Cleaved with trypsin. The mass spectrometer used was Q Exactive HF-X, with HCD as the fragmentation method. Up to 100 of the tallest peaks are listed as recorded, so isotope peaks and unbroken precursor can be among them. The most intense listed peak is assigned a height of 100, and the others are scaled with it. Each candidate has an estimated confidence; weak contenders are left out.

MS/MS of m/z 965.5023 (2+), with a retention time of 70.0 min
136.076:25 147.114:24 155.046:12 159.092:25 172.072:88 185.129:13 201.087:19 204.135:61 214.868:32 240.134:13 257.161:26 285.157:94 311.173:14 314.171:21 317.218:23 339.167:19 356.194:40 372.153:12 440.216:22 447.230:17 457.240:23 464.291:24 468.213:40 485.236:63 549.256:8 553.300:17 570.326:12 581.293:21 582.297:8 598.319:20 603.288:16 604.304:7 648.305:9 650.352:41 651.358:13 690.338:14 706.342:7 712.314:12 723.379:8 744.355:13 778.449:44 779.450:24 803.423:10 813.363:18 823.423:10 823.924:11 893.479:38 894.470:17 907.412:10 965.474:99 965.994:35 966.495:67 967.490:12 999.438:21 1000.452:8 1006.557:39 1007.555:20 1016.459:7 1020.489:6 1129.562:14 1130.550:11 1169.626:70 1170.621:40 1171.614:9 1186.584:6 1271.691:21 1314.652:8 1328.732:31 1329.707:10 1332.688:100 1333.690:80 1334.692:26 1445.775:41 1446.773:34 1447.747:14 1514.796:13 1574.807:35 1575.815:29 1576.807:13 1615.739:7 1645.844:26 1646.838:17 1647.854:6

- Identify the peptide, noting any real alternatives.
  GNIAEIYYLDKGEFLGK (confidence 99%)

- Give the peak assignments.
  136.076 [imm. Y] | 147.114 [y1] | 155.046 [b2-NH3] | 172.072 [b2] | 185.129 [internal IA] | 201.087 [internal AE] | 204.135 [y2] | 257.161 [a3] | 285.157 [b3] | 314.171 [internal IAE] | 317.218 [y3] | 339.167 [b4-NH3] | 356.194 [b4] | 440.216 [internal IYY] | 457.240 [a5] | 464.291 [y4] | 468.213 [b5-NH3] | 485.236 [b5] | 553.300 [internal IYYL] | 570.326 [a6] | 581.293 [b6-NH3] | 582.297 [b6-NH3 isotope] | 598.319 [b6] | 650.352 [y6] | 651.358 [y6 isotope] | 723.379 [y12++] | 744.355 [b7-NH3] | 778.449 [y7] | 779.450 [y7 isotope] | 823.423 [y14++] | 823.924 [y14++ isotope] | 893.479 [y8] | 907.412 [b8-NH3] | 1006.557 [y9] | 1007.555 [y9 isotope] | 1020.489 [b9-NH3] | 1169.626 [y10] | 1170.621 [y10 isotope] | 1171.614 [y10 2nd isotope] | 1314.652 [y11-H2O] | 1332.688 [y11] | 1333.690 [y11 isotope] | 1334.692 [y11 2nd isotope] | 1445.775 [y12] | 1446.773 [y12 isotope] | 1574.807 [y13] | 1575.815 [y13 isotope] | 1576.807 [y13 2nd isotope] | 1645.844 [y14] | 1646.838 [y14 isotope] | 1647.854 [y14 2nd isotope]

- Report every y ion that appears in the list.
  y1, y2, y3, y4, y6, y7, y8, y9, y10, y11, y12, y13 and y14.

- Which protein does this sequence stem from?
  hydroxyethylthiazole kinase (PF3D7_1239600, Q8I527), residues 147 to 163.

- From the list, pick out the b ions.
  b2, b3, b4, b5 and b6.